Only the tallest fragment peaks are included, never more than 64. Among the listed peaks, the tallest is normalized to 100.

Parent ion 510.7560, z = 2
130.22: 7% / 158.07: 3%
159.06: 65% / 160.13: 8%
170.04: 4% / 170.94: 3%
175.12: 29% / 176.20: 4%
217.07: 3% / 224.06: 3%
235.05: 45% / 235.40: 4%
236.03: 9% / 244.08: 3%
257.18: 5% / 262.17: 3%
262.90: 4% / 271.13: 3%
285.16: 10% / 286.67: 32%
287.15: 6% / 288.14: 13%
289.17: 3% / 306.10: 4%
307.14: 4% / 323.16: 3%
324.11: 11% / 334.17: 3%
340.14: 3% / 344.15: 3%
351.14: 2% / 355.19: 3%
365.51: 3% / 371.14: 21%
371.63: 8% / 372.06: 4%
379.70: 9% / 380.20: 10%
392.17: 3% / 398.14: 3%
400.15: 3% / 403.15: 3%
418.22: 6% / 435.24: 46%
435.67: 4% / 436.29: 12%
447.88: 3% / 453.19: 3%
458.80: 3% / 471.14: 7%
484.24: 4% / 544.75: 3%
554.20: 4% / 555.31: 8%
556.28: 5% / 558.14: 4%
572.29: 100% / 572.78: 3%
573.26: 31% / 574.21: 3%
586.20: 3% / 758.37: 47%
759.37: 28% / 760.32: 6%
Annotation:
- 175.12: y1
- 288.14: y2
- 435.24: y3
- 572.29: y4
- 286.67: y4²⁺
- 758.37: y5
- 380.20: y5²⁺
- 586.20: b4
- 158.07: y1-NH3
- 271.13: y2-NH3
- 418.22: y3-NH3
- 555.31: y4-NH3
- 235.05: a2
- 159.06: Imm-W
- 759.37: y5+i
Shortlist:
* DFWHFLR (prob. 99%)
Mods: none | Formula: C51H65N13O10 | Calculated monoisotopic mass: 1019.4977 Da | Precursor error: -0.3 ppm | Bonds covered: 5 of 6 | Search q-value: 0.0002 | Source protein: Phycobilisome protein (Tery_3240, Q10ZG9) | Protein positions: 112-118 | Protein's organism: Trichodesmium erythraeum | Neutral mass: 1019.497 Da | Residues the ladder does not order: D1-F2

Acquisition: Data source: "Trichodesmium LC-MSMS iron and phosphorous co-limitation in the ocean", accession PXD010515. Sample: Trichodesmium erythraeum IMS101. The sample: strain: IMS101. Proteins were subjected to digestion with trypsin. Spectra from Orbitrap Fusion. Fragments were measured at unit resolution, so match them within 0.5 m/z.